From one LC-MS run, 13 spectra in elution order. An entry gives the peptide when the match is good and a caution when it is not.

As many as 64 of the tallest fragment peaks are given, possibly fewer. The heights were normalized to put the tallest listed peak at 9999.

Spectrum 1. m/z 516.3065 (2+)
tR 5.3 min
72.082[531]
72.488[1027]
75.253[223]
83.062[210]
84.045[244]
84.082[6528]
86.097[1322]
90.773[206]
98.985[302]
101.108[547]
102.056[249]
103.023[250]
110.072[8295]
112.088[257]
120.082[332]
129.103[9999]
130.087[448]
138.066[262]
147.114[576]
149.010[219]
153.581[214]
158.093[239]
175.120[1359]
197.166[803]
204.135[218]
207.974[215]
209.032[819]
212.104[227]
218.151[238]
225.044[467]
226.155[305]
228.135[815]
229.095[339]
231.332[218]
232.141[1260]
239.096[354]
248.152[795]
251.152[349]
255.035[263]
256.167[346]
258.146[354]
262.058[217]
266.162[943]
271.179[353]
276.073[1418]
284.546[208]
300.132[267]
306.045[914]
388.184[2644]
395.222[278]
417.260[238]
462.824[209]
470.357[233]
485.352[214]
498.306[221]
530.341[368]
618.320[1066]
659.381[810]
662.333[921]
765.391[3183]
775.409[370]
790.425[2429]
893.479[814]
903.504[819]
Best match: KIMEINRK
Estimated confidence: 90%
Precursor mass error: +2.6 ppm | Stretches of unproven order: N6-R7
Assigned peaks: 84.045 (imm. E-H2O), 84.082 (imm. K-NH3), 86.097 (imm. L/I), 101.108 (a1), 102.056 (imm. E), 112.088 (imm. R-NH3), 129.103 (y1-H2O), 130.087 (y1-NH3), 147.114 (y1), 417.260 (y3), 530.341 (y4), 659.381 (y5), 790.425 (y6), 903.504 (y7)

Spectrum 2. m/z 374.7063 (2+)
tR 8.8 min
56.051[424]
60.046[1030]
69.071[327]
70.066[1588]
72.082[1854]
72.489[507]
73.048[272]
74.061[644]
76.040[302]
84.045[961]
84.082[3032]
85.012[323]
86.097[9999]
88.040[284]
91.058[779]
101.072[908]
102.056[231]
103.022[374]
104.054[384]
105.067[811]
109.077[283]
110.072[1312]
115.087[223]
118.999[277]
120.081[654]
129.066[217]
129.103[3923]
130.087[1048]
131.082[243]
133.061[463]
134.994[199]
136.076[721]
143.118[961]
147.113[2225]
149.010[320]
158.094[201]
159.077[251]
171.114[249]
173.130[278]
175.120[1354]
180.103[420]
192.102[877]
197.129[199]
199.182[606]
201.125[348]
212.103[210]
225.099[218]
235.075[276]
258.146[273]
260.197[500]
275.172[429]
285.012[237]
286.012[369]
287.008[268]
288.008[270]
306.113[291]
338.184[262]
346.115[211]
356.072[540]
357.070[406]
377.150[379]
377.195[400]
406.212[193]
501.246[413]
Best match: LGTAMGAK
Estimated confidence: 50%
Assigned peaks: 74.061 (imm. T), 84.082 (imm. K-NH3), 86.097 (imm. L/I), 104.054 (imm. M), 129.103 (y1-H2O), 130.087 (y1-NH3), 143.118 (a2), 147.113 (y1), 171.114 (b2), 201.125 (y2-NH3), 258.146 (y3-NH3), 275.172 (y3), 406.212 (y4)

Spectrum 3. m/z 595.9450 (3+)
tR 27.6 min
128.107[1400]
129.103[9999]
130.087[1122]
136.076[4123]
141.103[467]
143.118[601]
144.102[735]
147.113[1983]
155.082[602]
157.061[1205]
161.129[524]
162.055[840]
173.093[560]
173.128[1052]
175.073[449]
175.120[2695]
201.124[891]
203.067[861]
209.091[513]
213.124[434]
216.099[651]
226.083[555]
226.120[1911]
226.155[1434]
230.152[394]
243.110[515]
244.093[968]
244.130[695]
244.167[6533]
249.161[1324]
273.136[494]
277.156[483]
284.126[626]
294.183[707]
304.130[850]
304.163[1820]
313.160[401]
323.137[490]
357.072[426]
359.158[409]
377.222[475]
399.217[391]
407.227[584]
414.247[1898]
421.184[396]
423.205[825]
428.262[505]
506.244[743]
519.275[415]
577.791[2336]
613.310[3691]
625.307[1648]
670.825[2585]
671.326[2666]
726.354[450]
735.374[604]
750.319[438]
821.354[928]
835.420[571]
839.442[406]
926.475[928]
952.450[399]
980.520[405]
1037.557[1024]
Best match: SDDKDAPQWGPREER
Estimated confidence: 90%
Precursor mass error: +3.0 ppm | Stretches of unproven order: S1-D2, D3-K4, P7-E13
Assigned peaks: 175.073 (a2), 175.120 (y1), 203.067 (b2), 304.163 (y2), 577.791 (y9++), 613.310 (y10++), 670.825 (y11++), 671.326 (y11++ iso1), 726.354 (y6-NH3)

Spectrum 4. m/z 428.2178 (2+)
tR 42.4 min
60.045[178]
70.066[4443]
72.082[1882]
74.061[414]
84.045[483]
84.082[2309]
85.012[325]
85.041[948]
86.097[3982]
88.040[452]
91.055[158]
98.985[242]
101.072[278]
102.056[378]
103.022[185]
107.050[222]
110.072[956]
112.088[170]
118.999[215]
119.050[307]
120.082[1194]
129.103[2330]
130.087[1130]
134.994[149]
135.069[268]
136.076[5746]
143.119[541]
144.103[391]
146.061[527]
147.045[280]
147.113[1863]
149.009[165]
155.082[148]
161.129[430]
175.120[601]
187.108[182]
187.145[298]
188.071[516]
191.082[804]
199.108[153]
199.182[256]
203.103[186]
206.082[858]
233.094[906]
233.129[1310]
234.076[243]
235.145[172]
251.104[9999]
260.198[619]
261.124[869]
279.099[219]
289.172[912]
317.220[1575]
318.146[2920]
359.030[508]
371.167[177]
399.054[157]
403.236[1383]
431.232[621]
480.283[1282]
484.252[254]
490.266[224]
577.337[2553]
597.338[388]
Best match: DYPYGIK
Estimated confidence: 80%
Assigned peaks: 70.066 (imm. P), 84.082 (imm. K-NH3), 86.097 (imm. L/I), 88.040 (a1), 129.103 (y1-H2O), 130.087 (y1-NH3), 136.076 (imm. Y), 147.113 (y1), 233.129 (int. YP-CO), 251.104 (a2), 260.198 (y2), 261.124 (int. YP), 279.099 (b2), 289.172 (y5++), 317.220 (y3), 318.146 (int. PYG), 431.232 (int. PYGI), 480.283 (y4), 577.337 (y5)

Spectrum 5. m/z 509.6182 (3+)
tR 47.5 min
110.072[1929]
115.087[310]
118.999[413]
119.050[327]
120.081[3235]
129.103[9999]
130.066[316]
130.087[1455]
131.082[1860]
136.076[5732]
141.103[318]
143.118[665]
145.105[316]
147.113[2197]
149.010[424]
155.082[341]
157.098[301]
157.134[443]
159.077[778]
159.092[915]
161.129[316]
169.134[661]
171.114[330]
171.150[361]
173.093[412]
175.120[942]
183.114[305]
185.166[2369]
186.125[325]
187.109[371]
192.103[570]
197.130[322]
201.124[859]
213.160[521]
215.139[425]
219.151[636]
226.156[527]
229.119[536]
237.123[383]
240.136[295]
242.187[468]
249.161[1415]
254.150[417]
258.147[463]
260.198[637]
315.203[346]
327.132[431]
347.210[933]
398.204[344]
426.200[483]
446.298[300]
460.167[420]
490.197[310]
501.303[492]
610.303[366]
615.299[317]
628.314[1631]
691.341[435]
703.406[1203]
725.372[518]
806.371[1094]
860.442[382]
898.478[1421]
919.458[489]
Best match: KPGVMDPVEQSVIK
Estimated confidence: 85%
Precursor mass error: +10.0 ppm | Stretches of unproven order: K1-P2, G3-D6, E9-Q10, S11-V12
Assigned peaks: 129.103 (y1-H2O), 130.087 (y1-NH3), 147.113 (y1), 183.114 (b4-NH3++), 215.139 (y4-NH3++), 226.156 (b2), 242.187 (y2-H2O), 260.198 (y2), 446.298 (y4), 610.303 (b6-H2O), 628.314 (b6), 703.406 (y6), 725.372 (b7)

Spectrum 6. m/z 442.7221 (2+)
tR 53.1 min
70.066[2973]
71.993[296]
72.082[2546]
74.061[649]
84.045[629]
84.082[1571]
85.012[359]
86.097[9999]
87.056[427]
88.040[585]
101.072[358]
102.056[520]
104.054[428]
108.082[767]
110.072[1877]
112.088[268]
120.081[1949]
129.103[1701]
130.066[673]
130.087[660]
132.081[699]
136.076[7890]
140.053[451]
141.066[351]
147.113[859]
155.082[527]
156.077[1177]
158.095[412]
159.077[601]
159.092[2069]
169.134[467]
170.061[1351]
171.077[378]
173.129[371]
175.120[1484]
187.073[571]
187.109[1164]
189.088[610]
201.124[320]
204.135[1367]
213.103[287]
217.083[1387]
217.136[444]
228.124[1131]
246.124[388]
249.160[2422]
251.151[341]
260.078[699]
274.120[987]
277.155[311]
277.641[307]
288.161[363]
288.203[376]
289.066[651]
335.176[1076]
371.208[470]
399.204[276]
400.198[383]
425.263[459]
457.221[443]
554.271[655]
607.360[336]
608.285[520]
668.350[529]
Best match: YLSWMGK
Estimated confidence: 35%
Assigned peaks: 84.082 (imm. K-NH3), 86.097 (imm. L/I), 104.054 (imm. M), 129.103 (y1-H2O), 130.087 (y1-NH3), 136.076 (imm. Y), 147.113 (y1), 159.092 (imm. W), 173.129 (int. LS-CO), 187.109 (y2-NH3), 201.124 (int. LS), 204.135 (y2), 246.124 (int. SW-CO), 249.160 (a2), 274.120 (int. SW), 277.155 (b2), 335.176 (y3), 608.285 (y5)

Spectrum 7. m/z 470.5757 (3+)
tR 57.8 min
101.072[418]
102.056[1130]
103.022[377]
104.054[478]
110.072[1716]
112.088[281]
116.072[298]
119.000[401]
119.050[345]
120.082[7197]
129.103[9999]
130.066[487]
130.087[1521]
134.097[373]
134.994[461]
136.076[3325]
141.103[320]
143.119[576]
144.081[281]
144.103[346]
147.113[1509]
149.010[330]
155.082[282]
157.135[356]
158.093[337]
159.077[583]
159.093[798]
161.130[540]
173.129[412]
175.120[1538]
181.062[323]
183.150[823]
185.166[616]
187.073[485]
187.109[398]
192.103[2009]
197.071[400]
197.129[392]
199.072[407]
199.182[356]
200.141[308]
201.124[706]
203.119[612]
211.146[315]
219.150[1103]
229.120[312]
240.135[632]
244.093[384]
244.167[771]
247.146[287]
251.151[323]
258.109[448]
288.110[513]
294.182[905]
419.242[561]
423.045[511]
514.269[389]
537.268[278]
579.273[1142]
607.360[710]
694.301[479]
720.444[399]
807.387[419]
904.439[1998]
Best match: VFMKPIDC[+57.0215]PFR
Estimated confidence: 98%
Precursor mass error: +4.1 ppm | Stretches of unproven order: V1-F2, M3-K4, P9-F10
Assigned peaks: 104.054 (imm. M), 112.088 (imm. R-NH3), 120.082 (imm. F), 158.093 (y1-NH3), 175.120 (y1), 219.150 (a2), 247.146 (b2), 419.242 (y3), 579.273 (y4), 694.301 (y5), 807.387 (y6), 904.439 (y7)

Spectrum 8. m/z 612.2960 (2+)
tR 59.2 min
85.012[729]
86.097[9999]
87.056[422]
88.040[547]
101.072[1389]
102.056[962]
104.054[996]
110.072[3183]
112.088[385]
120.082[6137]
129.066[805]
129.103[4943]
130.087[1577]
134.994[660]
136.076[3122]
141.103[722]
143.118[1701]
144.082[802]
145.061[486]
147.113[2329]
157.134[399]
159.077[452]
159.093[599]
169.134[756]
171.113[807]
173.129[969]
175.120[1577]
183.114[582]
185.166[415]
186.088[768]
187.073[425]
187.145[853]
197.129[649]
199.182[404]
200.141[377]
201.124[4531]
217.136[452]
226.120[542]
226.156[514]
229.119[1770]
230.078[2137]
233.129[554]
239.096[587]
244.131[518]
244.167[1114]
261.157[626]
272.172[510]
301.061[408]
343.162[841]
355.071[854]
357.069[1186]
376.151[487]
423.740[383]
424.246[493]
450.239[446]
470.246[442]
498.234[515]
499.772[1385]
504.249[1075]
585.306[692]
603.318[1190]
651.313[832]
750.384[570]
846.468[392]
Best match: DNLMVFGGENK
Estimated confidence: 90%
Precursor mass error: +10.0 ppm | Stretches of unproven order: D1-N2, G7-E9
Assigned peaks: 86.097 (imm. L/I), 87.056 (imm. N), 88.040 (a1), 102.056 (imm. E), 104.054 (imm. M), 120.082 (imm. F), 129.103 (y1-H2O), 130.087 (y1-NH3), 147.113 (y1), 230.078 (b2), 244.131 (y2-NH3), 261.157 (y2), 343.162 (b3), 504.249 (y5), 651.313 (y6), 750.384 (y7)

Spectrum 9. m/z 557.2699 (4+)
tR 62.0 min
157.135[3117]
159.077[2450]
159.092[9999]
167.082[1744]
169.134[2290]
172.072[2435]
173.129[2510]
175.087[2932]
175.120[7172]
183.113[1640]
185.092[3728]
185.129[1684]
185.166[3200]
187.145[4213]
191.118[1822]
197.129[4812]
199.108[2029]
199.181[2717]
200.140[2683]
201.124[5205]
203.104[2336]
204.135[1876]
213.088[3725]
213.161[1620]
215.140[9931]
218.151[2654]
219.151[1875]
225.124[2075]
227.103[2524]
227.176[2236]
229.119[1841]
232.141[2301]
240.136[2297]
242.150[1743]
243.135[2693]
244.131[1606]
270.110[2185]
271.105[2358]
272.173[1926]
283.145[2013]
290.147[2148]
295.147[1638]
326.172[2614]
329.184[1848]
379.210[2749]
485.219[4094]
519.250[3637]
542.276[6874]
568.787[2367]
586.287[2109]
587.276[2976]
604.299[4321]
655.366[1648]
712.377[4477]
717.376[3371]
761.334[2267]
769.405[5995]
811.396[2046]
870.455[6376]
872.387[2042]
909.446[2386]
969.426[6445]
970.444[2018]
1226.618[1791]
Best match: NGLTM[+15.9949]HFDIIVPDDQTHEK
Estimated confidence: 45%
Assigned peaks: 172.072 (b2), 485.219 (y8++), 872.387 (y7), 969.426 (y8)

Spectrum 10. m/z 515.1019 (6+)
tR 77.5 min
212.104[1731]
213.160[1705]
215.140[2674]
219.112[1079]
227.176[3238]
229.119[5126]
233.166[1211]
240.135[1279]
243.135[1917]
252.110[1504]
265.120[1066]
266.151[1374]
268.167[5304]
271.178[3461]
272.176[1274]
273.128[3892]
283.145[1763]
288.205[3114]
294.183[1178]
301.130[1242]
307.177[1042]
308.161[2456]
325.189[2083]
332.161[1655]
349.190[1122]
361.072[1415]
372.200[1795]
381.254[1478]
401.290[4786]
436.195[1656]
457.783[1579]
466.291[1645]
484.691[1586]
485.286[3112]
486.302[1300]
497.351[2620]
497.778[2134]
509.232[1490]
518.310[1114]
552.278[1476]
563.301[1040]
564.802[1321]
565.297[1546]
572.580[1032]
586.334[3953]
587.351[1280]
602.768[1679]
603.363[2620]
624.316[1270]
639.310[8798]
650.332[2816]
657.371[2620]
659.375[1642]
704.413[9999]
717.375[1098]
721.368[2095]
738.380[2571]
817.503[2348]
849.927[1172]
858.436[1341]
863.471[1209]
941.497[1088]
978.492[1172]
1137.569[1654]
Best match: none found

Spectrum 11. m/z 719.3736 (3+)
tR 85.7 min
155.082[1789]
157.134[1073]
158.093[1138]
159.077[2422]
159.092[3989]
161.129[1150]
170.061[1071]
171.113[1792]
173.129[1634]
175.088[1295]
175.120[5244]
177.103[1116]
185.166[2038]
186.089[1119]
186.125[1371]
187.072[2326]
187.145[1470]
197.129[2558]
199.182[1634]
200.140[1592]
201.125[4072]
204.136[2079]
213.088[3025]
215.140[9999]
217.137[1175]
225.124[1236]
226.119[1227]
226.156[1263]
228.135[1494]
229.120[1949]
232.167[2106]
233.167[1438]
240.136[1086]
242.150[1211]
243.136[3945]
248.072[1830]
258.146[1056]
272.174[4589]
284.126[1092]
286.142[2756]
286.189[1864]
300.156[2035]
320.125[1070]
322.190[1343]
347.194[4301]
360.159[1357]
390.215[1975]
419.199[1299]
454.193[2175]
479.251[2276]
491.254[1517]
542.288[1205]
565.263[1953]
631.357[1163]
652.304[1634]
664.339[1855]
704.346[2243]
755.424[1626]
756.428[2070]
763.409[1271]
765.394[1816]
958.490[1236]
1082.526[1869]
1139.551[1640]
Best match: unidentified

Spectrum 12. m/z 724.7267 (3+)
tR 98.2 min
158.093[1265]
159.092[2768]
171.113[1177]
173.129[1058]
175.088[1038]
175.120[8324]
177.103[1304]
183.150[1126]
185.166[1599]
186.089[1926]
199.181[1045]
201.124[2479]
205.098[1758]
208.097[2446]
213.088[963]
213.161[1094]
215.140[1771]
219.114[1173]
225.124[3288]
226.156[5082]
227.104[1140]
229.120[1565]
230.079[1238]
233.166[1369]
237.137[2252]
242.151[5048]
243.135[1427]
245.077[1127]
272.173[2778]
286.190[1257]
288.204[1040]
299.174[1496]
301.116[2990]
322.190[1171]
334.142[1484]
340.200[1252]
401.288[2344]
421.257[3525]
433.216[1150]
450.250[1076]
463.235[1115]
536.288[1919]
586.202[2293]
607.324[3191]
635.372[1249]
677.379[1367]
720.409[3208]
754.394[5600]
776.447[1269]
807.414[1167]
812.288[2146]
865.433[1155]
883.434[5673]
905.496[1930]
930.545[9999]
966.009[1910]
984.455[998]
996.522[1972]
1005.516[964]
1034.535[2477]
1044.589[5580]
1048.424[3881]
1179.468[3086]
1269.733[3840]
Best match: no peptide assigned

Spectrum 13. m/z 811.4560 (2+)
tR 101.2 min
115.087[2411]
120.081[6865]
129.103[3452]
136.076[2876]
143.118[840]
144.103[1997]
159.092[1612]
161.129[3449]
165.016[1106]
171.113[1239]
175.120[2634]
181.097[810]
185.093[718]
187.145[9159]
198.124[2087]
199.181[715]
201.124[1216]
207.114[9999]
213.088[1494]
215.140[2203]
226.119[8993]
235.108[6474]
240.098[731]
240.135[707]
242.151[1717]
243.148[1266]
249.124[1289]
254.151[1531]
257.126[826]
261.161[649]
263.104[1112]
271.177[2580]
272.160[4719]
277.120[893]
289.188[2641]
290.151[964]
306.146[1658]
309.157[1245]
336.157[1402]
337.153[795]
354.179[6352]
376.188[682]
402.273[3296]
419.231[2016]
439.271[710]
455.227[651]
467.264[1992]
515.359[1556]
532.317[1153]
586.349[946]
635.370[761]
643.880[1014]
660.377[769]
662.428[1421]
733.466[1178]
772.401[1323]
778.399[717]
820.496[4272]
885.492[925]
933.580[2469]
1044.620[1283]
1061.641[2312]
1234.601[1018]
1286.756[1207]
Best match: unassigned

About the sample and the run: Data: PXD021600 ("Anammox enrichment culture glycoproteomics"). The study covers Candidatus Kuenenia stuttgartensis and Candidatus Brocadia sapporoensis. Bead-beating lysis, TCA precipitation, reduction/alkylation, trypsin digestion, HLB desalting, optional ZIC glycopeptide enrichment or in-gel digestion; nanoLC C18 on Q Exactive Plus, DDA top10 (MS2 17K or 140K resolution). Recorded for this sample: material: enrichment culture biomass. Proteins were proteolysed with trypsin. Which fragmentation method? HCD.